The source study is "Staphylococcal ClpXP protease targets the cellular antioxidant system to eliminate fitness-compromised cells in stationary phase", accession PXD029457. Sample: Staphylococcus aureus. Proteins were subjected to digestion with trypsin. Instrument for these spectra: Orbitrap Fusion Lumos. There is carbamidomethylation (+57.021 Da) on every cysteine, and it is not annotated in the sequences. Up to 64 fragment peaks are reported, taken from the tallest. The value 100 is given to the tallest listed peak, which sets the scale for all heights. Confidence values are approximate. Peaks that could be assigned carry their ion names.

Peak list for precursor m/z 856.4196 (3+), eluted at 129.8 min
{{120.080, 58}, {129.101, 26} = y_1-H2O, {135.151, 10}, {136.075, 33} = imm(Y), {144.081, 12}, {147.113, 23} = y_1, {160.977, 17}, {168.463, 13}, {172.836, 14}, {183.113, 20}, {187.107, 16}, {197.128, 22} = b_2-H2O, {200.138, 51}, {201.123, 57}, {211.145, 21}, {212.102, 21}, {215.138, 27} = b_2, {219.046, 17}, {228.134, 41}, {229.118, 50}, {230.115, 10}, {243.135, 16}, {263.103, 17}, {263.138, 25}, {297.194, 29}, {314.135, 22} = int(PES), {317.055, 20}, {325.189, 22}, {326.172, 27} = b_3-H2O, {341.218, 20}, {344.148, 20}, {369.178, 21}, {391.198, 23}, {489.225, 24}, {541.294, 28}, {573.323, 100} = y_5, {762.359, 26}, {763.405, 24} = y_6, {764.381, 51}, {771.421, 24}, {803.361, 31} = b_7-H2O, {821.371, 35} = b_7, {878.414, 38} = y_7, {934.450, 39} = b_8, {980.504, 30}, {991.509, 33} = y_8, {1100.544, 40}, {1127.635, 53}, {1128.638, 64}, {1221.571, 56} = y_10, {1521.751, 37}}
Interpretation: ITEYADQLLADLDDLDW(+3.99)PESLK
Posterior probability: 40%
Neutral mass: 2566.237 Da